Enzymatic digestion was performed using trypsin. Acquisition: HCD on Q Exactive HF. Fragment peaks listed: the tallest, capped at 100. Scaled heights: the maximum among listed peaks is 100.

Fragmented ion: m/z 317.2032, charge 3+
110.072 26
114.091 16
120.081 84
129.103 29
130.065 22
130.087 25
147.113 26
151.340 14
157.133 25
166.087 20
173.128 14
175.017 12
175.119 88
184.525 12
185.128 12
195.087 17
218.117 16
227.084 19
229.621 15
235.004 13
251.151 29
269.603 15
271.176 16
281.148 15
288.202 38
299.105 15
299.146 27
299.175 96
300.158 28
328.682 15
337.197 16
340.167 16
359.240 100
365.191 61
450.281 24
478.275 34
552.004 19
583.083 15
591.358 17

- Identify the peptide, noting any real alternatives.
  1. IHGGILALR (confidence 0.99)

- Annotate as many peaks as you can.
  175.119 [y1], 288.202 [y2], 359.240 [y3], 251.151 [b2], 365.191 [b4], 478.275 [b5], 591.358 [b6], 271.176 [y2-NH3], 337.197 [a4], 450.281 [a5], 110.072 [immonium H]